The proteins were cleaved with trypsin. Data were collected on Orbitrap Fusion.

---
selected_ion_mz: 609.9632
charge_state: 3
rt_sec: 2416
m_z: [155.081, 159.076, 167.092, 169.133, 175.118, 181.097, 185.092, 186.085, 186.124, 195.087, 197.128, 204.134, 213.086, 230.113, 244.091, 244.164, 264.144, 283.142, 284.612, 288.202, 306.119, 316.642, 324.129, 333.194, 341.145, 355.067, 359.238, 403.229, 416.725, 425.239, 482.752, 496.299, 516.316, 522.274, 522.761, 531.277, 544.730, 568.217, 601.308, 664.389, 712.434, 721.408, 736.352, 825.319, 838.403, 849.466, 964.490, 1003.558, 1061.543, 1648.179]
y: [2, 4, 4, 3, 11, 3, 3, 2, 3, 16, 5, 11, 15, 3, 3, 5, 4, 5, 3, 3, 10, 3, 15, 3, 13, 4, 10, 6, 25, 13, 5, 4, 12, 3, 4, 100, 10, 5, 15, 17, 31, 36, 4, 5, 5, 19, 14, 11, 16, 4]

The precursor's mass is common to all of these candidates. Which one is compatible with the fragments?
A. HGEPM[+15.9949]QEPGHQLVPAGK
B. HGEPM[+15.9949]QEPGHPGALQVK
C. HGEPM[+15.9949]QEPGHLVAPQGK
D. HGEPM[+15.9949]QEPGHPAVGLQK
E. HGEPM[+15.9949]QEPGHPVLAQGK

Option E. Matched b and y ions per candidate: 8 for A, 8 for B, 8 for C, 7 for D and 10 for E.

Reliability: almost certain, 99%
Labelled peaks: 167.09 -> a2, 186.12 -> y2-H2O, 195.09 -> b2, 204.13 -> y2, 284.61 -> b5 2+, 306.12 -> b3-H2O, 324.13 -> b3, 403.23 -> y4, 516.32 -> y5, 568.22 -> b5, 712.43 -> y7, 825.32 -> b7, 1003.56 -> y10
Probable second peptide in the scan: GTPDQGPAHALR [z=2] - 159.08 -> b2, 175.12 -> y1, 288.20 -> y2, 359.24 -> y3, 496.30 -> y4, 664.39 -> y6, 721.41 -> y7, 849.47 -> y8, 964.49 -> y9, 1061.54 -> y10